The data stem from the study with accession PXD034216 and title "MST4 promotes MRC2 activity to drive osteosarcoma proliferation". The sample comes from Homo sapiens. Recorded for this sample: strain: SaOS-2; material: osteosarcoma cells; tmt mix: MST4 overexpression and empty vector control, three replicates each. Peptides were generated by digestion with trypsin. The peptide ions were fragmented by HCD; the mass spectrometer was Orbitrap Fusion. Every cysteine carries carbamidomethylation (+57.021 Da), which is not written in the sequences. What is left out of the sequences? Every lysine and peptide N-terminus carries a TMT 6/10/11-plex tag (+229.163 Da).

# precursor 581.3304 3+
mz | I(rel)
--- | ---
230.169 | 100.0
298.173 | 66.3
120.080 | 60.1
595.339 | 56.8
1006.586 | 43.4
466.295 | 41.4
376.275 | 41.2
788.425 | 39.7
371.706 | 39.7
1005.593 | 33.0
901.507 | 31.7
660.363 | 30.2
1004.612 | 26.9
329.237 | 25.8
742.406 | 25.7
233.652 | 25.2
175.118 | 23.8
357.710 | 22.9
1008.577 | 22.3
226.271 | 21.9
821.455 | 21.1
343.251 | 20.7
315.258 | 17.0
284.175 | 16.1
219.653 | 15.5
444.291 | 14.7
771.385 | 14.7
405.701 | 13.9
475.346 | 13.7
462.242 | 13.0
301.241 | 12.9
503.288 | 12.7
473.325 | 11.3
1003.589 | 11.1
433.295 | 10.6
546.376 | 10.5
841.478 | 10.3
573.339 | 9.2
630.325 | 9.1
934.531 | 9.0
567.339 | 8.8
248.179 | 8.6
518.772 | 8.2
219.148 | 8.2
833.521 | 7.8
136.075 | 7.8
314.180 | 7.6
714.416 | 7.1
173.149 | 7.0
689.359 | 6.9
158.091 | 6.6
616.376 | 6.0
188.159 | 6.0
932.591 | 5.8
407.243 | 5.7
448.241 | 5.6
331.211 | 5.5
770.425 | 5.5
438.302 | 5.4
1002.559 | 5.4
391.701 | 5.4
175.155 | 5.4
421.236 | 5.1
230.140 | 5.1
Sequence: VHEFVLQSELGVR, probability 0.99
Chemical formula: C76[13C]4H129N20[15N]O22; Calculated mass: 1740.9726 Da; Error: -1.8 ppm; Intensity explained: 55%; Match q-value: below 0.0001; Protein: Leucine--tRNA ligase, mitochondrial (LARS2, Q15031); Position in protein: 866-878; Protein's organism: Homo sapiens; Residues whose order the peaks leave open: G11-V12
Peak labels: y1 = 175.12 | y3 = 331.21 | y4 = 444.29 | y5 = 573.34 | y6 = 660.36 | y7 = 788.43 | y8 = 901.51 | b1 = 329.24 | b2 = 466.30 | b2^2 = 233.65 | b3 = 595.34 | b3^2 = 298.17 | b4 = 742.41 | b4^2 = 371.71 | b5 = 841.48 | b5^2 = 421.24 | y1-17 = 158.09 | y3-17 = 314.18 | a1 = 301.24 | a2 = 438.30 | a3 = 567.34 | a4 = 714.42 | immonium F = 120.08 | cleaved tag = 230.17